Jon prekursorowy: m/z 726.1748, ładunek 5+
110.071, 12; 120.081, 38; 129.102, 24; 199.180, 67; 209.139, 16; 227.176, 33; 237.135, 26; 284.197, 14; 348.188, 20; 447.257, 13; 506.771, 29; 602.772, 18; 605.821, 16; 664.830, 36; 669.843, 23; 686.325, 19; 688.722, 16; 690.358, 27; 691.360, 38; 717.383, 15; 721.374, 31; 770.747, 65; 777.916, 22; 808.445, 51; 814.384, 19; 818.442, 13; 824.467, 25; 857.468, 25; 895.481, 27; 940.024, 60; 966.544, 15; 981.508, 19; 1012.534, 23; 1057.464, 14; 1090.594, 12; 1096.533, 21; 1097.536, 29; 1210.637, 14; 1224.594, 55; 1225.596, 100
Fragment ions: H immonium = 110.071, F immonium = 120.081, internal-II-CO = 199.180, a2 = 209.139, internal-II = 227.176, b2 = 237.135, b10++ = 602.772, y11++ = 664.830, b6 = 686.325, y18+++ = 688.722, y12++ = 721.374, y20+++ = 770.747, y13++ = 777.916, y21+++ = 808.445, b7 = 814.384, y22+++ = 857.468, y23+++ = 895.481, y16++ = 940.024, b9 = 1057.464, y10-NH3 = 1224.594
First choice: HVFSTNQENFLMDGKPVKIISGEMHYPRVPR, highly likely, 90%
Modifications: none
Explained intensity: 57%
Cleavages seen: 12 of 30
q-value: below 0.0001
Source protein: Beta-galactosidase (Amuc_1686, B2UM60)
Position in protein: 32-62
Order not fixed by the main ion series: H1-V2, F3-N6, M12-D13, G14-K15, P16-K18, S21-R31

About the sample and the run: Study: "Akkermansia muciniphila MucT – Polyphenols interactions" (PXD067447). Species sampled: Akkermansia muciniphila ATCC BAA-835. Sample conditions: strain: MucT (ATCC BAA-835); material: cells; medium: basal medium; treatment: vehicle control; time: 12 h. Protease for the digest: trypsin. Instrument and fragmentation method: Orbitrap Exploris 480, HCD.